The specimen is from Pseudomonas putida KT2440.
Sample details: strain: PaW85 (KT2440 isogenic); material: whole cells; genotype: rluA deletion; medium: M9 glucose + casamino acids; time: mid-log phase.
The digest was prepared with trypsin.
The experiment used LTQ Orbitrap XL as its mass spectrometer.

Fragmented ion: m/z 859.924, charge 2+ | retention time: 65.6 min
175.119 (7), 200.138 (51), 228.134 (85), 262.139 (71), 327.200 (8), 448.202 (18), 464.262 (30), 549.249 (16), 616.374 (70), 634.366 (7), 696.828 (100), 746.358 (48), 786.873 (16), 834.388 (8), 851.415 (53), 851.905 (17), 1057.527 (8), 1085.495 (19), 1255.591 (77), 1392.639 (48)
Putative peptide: NIVHGINHGDITADDK - 98%
Modified residues: none; Theoretical neutral mass: 1717.8384 Da; Explained intensity: 88%; Backbone bonds with an ion: 10 of 15; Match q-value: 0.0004; Species: Pseudomonas putida; Observed mass: 1717.833 Da; Residues whose order the peaks leave open: N1-I2, G5-I6, N7-H8, G9-D10, A13-D14
Peak labels: 200.138 -> a2, 228.134 -> b2, 262.139 -> y2, 327.200 -> b3, 448.202 -> y4, 464.262 -> b4, 549.249 -> y5, 634.366 -> b6, 696.828 -> y13 2+, 746.358 -> y14 2+, 786.873 -> b15 2+, 834.388 -> y8, 851.415 -> parent-NH3 2+, 1057.527 -> b10, 1085.495 -> y10, 1255.591 -> y12, 1392.639 -> y13